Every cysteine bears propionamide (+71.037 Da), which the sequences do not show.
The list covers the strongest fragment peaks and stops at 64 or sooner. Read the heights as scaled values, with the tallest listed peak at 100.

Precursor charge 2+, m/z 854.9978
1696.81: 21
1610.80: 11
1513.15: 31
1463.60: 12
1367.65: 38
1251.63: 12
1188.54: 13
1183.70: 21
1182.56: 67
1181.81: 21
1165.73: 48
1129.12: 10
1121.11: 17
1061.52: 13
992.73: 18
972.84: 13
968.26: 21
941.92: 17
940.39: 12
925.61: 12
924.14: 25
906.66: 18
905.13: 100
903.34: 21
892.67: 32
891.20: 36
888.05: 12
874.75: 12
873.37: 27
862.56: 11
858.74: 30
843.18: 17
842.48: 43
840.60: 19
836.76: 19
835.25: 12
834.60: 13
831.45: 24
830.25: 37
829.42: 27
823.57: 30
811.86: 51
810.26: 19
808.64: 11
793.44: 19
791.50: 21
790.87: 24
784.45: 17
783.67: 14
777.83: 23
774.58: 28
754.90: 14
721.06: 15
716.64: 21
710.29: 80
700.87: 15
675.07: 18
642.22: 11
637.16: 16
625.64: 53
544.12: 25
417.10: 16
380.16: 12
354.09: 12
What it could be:
1. NIGGGKPLIVTDQGIVK [0.90]
Chemical formula: C76H133N21O23
Calculated mass: 1707.9883 Da
Cleavages seen: 4 of 16
Protein: Iron-containing alcohol dehydrogenase (Defa_02480, A0ABQ0E565)
Observed mass: 1707.981 Da
Order not shown by the fragments: N1-G4, G5-K6, P7-D12, Q13-I15, V16-K17
Fragment assignments:
544.12,y5
642.22,y6-NH3
1165.73,b12
1182.56,y11
1183.70,y11+i
1367.65,y13
1463.60,b15

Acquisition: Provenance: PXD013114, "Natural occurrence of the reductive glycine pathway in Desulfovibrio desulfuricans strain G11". The sample under study is from Desulfovibrio falkowii. Conditions of this sample: strain: G11 (DSM 7057); material: cells; medium: heterotrophic (acetate/H2/CO2/sulphate); time: late exponential phase. Proteins were proteolysed with trypsin. Peptides were fragmented with CID and the spectra were recorded on LTQ Orbitrap. MS2 resolution: low (0.5 m/z tolerance).